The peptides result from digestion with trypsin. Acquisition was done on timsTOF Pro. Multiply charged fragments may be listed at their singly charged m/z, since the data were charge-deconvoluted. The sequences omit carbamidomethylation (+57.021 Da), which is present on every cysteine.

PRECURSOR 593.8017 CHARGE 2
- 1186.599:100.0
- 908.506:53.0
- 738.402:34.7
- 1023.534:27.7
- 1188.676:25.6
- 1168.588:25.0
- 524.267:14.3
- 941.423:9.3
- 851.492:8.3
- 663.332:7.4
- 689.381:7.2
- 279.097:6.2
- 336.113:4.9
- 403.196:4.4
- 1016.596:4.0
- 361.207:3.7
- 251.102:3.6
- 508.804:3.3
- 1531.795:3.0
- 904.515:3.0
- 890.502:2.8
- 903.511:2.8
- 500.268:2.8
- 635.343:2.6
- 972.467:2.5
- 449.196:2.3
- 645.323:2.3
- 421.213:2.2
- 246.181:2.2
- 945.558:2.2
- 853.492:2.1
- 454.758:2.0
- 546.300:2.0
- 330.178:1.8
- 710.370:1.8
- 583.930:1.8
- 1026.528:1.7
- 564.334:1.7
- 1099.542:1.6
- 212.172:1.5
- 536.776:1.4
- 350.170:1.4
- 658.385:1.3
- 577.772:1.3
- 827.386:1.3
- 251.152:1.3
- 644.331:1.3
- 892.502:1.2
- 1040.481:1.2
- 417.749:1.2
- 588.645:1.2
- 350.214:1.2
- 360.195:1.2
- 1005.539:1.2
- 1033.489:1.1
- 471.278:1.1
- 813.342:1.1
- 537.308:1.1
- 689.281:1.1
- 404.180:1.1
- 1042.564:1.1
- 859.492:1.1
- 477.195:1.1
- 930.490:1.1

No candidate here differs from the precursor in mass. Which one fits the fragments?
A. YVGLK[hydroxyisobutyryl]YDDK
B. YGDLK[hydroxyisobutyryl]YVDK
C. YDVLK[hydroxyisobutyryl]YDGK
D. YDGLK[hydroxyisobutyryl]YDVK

Result: D, YDGLK[hydroxyisobutyryl]YDVK. Matched b and y fragment ions: 2 for A, 9 for B, 5 for C and 13 for D.

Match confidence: probable, 90%
Marked peaks:
precursor	1186.599
y7	908.506
y5	738.402
y8	1023.534
y4	524.267
b7	941.423
y6	851.492
b5	663.332
b2	279.097
y3	361.207
a2	251.102
y7-H2O	890.502
DGLK[hydroxyisobutyryl] internal	500.268
b4	449.196
b5-H2O	645.323
y2	246.181
y7 2+	454.758
b8	1040.481